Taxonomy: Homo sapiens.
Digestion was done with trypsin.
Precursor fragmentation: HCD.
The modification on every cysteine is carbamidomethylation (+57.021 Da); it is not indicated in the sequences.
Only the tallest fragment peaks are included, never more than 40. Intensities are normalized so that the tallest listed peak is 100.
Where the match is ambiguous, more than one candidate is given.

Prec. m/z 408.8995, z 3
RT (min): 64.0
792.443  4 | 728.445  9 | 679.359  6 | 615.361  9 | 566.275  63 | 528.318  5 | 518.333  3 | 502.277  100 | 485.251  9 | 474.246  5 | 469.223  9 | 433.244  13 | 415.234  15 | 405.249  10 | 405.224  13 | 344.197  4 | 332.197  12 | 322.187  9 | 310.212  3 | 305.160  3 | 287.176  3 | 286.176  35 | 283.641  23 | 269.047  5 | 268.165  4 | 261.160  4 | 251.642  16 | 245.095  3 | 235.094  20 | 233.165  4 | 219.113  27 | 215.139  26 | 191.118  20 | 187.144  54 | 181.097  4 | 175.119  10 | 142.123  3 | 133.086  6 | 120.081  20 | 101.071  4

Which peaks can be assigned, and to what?
175.119  y1 +R
322.187  y2 +F
469.223  y3 +M[+15.9949]
566.275  y4 +P
283.641  y4 2+
679.359  y5 +L
792.443  y6 +L
215.139  b2 +TI
286.176  b3 +A
433.244  b4 +F
305.160  y2-NH3
405.224  y3-CH4SO
502.277  y4-CH4SO
251.642  y4-CH4SO 2+
615.361  y5-CH4SO
728.445  y6-CH4SO
268.165  b3-H2O
415.234  b4-H2O
528.318  b5-H2O
187.144  a2
405.249  a4
191.118  internal AF-CO
219.113  internal AF
233.165  internal FL-CO
245.095  internal PM[+15.9949]
261.160  internal FL
332.197  internal IAF
120.081  Imm-F

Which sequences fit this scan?
#1 TIAFLLPM[+15.9949]FR [very high, 99%]

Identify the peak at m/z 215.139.
m/z 215.139 is assigned as b2, that is, the first 2 residues (TI), charge 1+.